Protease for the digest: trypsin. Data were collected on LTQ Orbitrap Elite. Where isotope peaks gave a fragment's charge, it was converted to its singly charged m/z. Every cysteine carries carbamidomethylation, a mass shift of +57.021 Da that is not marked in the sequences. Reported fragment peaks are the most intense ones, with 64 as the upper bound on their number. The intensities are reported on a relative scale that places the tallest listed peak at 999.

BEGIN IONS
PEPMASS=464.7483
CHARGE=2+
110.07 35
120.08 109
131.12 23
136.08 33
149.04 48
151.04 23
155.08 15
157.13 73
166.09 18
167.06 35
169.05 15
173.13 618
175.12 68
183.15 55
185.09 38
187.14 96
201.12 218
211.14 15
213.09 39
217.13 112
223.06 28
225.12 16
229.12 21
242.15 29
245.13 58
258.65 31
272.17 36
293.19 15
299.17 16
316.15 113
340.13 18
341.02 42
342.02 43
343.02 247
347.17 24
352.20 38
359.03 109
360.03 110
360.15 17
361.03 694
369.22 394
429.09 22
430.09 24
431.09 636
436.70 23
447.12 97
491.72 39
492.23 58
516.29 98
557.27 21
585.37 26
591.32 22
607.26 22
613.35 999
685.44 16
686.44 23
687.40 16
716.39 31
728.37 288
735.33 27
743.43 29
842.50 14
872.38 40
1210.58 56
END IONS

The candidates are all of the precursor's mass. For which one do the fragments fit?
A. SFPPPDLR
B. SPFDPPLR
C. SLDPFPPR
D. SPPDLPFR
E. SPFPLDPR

SLDPFPPR (C).

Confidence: 0.99
What each peak is:
175.12 y1
272.17 y2
369.22 y3
516.29 y4
258.65 y4^2
613.35 y5
728.37 y6
201.12 b2
316.15 b3
352.20 y3-NH3
173.13 a2
185.09 int DP-CO
213.09 int DP
217.13 int PF-CO
229.12 int LD
245.13 int PF
360.15 int DPF
120.08 imm. F